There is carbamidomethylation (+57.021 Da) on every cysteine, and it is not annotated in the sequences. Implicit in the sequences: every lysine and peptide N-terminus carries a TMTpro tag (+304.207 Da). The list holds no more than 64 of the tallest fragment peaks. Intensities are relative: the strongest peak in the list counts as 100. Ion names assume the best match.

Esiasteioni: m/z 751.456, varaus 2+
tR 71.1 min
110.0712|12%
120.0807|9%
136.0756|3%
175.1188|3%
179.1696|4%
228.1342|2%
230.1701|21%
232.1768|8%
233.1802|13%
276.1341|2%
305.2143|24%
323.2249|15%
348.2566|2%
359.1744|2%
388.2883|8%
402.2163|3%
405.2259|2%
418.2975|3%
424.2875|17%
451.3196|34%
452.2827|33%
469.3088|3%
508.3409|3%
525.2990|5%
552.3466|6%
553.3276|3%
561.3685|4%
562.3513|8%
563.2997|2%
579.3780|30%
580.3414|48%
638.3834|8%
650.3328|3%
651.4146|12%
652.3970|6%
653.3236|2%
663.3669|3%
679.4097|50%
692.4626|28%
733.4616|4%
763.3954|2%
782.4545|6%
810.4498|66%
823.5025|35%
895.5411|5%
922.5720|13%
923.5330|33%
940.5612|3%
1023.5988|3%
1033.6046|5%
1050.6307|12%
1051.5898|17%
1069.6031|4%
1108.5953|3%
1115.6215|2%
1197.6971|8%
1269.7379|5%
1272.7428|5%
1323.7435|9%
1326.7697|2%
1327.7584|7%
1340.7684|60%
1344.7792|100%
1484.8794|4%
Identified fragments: 120.0807 is Imm-F; 228.1342 is QV internal; 305.2143 is intact tag; 359.1744 is QVM internal; 424.2875 is a1; 451.3196 is y1; 452.2827 is b1; 552.3466 is a2; 561.3685 is y2-18; 562.3513 is y2-17; 579.3780 is y2; 580.3414 is b2; 651.4146 is a3; 679.4097 is b3; 692.4626 is y3; 782.4545 is a4; 810.4498 is b4; 823.5025 is y4; 895.5411 is a5; 922.5720 is y5; 923.5330 is b5; 1023.5988 is a6; 1033.6046 is y6-17; 1050.6307 is y6; 1051.5898 is b6
ID: FQVMIQK, 99%
Molecular formula: C57[13C]14H118N12[15N]4O16S | Monoisotopic mass: 1500.8984 Da | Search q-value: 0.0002 | Taxon: Rattus norvegicus | Observed mass: 1500.897 Da | Order not shown by the fragments: none

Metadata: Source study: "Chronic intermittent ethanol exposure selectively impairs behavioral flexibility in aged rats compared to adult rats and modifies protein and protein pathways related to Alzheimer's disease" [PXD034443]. The sample comes from Rattus norvegicus. The protease used was trypsin. Spectra from Q Exactive HF.